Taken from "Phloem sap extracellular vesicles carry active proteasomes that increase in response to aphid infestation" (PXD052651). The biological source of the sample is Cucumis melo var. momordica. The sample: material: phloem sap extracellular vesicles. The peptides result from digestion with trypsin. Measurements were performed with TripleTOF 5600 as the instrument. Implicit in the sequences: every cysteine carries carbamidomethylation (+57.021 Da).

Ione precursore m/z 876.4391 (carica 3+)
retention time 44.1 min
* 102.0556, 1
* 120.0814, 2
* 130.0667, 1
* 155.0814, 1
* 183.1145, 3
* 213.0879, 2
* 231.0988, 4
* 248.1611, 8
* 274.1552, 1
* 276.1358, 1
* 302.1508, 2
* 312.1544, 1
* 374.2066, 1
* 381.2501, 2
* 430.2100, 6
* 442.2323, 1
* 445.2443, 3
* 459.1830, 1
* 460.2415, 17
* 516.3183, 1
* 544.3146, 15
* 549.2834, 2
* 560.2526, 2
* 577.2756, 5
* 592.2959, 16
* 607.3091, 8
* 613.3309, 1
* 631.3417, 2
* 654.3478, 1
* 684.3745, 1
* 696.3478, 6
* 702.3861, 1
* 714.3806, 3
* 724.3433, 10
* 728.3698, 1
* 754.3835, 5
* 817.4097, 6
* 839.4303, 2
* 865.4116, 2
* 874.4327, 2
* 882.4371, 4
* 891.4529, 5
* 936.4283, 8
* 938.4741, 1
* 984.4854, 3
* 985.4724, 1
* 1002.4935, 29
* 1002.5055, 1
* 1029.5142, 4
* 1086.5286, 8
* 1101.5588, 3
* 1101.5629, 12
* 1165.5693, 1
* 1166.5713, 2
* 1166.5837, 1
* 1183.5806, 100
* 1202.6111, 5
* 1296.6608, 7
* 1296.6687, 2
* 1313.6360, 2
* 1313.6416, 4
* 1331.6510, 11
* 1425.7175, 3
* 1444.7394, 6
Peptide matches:
- YPIAVSADGQVTELPGFQFFPDTK, confident, 98%
Calculated monoisotopic mass: 2626.2955 Da | Bonds covered: 19 of 23 | Protein match: Phospholipase D (E5676_scaffold655G001730, A0A5D3E0E7) | Organism: Cucumis melo | Observed mass: 2626.295 Da
Peaks accounted for: 248.16 is y2 +TK | 460.24 is y4 +PD | 607.31 is y5 +F | 754.38 is y6 +F | 882.44 is y7 +Q | 1029.51 is y8 +F | 1086.53 is y9 +G | 1183.58 is y10 +P | 592.30 is y10(2+) | 1296.66 is y11 +L | 1425.72 is y12 +E | 374.21 is b3 +YPI | 445.24 is b4 +A | 544.31 is b5 +V | 631.34 is b6 +S | 702.39 is b7 +A | 817.41 is b8 +D | 874.43 is b9 +G | 1002.49 is b10 +Q | 1101.56 is b11 +V | 1202.61 is b12 +T | 1331.65 is b13 +E | 1444.74 is b14 +L | 442.23 is y4-18 | 865.41 is y7-17 | 1165.57 is y10-18 | 613.33 is b6-18 | 684.37 is b7-18 | 984.49 is b10-18 | 985.47 is b10-17 | 1313.64 is b13-18 | 516.32 is a5 | 155.08 is PG internal | 213.09 is PD internal | 231.10 is TE internal | 276.14 is FQ internal | 302.15 is PGF internal | 381.25 is PIAV internal | 430.21 is PGFQ internal | 577.28 is PGFQF internal | 724.34 is PGFQFF internal | 102.06 is imm(E) | 120.08 is imm(F) | 1166.57 is y10-18 13C